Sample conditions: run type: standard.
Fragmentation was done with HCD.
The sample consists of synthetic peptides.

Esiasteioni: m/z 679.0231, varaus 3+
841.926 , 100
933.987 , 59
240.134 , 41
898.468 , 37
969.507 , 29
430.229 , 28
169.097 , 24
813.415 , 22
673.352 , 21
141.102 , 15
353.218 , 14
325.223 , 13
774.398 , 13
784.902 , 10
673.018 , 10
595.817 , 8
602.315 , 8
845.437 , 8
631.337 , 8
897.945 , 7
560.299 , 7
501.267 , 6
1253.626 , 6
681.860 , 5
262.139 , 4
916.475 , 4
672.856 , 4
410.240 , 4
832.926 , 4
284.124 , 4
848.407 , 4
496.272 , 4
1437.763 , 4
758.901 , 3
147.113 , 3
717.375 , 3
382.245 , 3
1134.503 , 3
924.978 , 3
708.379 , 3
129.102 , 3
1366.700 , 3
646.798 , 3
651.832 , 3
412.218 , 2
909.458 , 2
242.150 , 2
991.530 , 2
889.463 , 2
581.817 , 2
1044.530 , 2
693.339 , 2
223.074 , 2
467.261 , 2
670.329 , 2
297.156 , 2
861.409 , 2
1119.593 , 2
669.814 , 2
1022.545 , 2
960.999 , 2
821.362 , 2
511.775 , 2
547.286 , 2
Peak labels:
* 147.113 = y1 +K
* 262.139 = y2 +D
* 430.229 = y4 +PA
* 501.267 = y5 +A
* 602.315 = y6 +T
* 673.352 = y7 +A
* 774.398 = y8 +T
* 845.437 = y9 +A
* 916.475 = y10 +A
* 1044.530 = y11 +Q
* 784.902 = y16 2+
* 813.415 = y17 2+ +G
* 841.926 = y18 2+ +G
* 898.468 = y19 2+ +L
* 933.987 = y20 2+ +A
* 969.507 = y21 2+ +A
* 169.097 = b2 +PA
* 240.134 = b3 +A
* 353.218 = b4 +L
* 410.240 = b5 +G
* 467.261 = b6 +G
* 991.530 = b11
* 496.272 = b11 2+
* 1119.593 = b12 +Q
* 560.299 = b12 2+
* 595.817 = b13 2+ +A
* 631.337 = b14 2+ +A
* 681.860 = b15 2+ +T
* 717.375 = b16 2+ +A
* 129.102 = y1-H2O
* 412.218 = y4-H2O
* 832.926 = y18-H2O 2+
* 889.463 = y19-H2O 2+
* 924.978 = y20-H2O 2+
* 960.999 = y21-NH3 2+
* 672.856 = b15-H2O 2+
* 708.379 = b16-H2O 2+
* 758.901 = b17-H2O 2+
* 141.102 = a2
* 325.223 = a4
* 382.245 = a5
* 673.018 = p-H2O 3+
* 242.150 = internal ALG
* 284.124 = internal PAD
Best hit: PAALGGPARAEQAATATAPADK, probability 99%
Theoretical neutral mass: 2034.0494 Da
Precursor error: -1.0 ppm
Matched intensity: 91%